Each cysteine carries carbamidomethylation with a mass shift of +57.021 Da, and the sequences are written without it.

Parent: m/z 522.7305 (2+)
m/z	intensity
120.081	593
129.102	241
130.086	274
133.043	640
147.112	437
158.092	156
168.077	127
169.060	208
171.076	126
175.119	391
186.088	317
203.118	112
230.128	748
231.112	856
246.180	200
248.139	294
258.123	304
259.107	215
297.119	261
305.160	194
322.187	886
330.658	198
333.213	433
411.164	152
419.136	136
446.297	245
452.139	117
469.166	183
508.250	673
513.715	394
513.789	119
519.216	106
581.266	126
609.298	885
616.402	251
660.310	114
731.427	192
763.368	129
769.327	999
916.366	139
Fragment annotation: 175.12 [y(1)], 322.19 [y(2)], 508.25 [y(4)], 609.30 [y(5)], 769.33 [y(6)], 158.09 [y(1)-NH3], 305.16 [y(2)-NH3], 258.12 [b(2)-H2O], 259.11 [b(2)-NH3], 419.14 [b(3)-NH3], 248.14 [a(2)], 120.08 [imm F], 133.04 [imm C(cam)]
Candidates, best first:
  QFCTGEFR [near certain, 99%]
Formula: C45H65N13O14S; Mass error: -2.9 ppm; Bond coverage: 5 of 7; Observed mass: 1043.446 Da; Residues whose order the peaks leave open: Q1-F2, G5-E6

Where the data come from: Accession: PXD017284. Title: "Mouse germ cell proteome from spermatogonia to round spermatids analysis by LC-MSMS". The sample was obtained from Mus musculus. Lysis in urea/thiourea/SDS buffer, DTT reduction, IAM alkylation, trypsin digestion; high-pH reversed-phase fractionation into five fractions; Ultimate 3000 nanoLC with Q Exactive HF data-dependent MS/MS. Sample details: material: male germ cells; time: round spermatids; fraction: fraction 1. The protein sample was treated with trypsin for digestion. Instrument = Q Exactive HF; fragmentation = HCD.